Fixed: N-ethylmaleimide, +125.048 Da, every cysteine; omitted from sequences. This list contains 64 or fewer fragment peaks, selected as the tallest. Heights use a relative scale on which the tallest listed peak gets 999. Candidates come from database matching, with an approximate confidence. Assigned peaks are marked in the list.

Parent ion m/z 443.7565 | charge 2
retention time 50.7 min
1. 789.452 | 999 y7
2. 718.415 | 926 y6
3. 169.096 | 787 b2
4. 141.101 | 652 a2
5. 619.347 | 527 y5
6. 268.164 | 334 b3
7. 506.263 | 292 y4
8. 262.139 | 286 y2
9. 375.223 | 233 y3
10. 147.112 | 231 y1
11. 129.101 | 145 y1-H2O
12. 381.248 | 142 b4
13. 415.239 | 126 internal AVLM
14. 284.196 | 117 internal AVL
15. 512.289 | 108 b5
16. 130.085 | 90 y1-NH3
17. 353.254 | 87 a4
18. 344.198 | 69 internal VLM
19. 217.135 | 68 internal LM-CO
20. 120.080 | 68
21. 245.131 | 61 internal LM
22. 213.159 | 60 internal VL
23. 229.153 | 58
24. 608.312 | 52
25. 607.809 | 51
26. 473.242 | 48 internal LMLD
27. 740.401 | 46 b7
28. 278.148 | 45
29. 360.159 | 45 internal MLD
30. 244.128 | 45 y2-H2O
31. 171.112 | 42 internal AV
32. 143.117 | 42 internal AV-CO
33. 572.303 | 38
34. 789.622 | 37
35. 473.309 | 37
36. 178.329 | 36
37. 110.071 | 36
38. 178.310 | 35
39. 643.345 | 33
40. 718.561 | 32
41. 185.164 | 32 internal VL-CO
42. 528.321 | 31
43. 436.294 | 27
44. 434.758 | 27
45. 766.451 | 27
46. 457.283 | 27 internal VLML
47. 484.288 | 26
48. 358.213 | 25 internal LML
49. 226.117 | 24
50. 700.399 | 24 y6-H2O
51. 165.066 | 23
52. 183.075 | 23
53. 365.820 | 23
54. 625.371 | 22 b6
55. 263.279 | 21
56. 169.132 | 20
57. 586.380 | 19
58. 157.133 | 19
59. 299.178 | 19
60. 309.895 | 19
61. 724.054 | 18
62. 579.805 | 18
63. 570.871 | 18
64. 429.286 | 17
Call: PAVLMLDK (confidence 99%)
Mods: none | Formula: C40H71N9O11S | Theoretical neutral mass: 885.4994 Da

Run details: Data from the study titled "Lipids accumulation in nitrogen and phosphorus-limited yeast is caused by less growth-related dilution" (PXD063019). The study's record names Yarrowia lipolytica and Rhodotorula toruloides. Sample details: strain: IFO0880; material: cells; method: label-free data-dependent acquisition, Orbitrap Fusion Lumos. The digesting enzyme was trypsin. Fragmentation used: HCD.